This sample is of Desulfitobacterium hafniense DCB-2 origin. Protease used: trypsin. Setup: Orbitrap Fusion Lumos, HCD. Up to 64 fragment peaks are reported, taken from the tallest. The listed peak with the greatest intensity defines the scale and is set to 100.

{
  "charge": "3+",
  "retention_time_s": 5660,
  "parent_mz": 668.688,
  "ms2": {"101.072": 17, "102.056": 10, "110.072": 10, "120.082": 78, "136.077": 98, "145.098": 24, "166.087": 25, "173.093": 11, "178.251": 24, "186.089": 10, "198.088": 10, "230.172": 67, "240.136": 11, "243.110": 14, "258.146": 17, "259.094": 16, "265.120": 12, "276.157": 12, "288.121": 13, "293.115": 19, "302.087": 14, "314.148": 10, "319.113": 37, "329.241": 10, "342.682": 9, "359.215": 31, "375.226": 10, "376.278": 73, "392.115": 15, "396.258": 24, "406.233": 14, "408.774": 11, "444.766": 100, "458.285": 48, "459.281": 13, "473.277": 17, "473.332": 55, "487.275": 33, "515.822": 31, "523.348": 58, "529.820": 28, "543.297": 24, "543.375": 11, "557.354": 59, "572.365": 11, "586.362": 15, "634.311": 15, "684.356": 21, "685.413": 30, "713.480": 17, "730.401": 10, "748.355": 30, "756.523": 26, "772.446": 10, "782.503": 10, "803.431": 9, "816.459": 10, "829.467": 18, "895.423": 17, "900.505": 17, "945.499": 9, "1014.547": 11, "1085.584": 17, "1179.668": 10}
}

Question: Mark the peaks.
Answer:
- 101.07: imm. Q
- 102.06: imm. E
- 120.08: imm. F
- 166.09: y1
- 230.17: intact tag
- 243.11: int GAN
- 314.15: int QNA
- 359.22: b1
- 458.29: b2
- 557.35: b3
- 685.41: b4
- 772.45: b5
- 829.47: b6
- 900.51: b7
- 1014.55: b8
- 1085.58: b9

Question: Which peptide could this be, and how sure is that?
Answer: (tmt)-EVVQSGANAIQNAQQAF, probability 0.99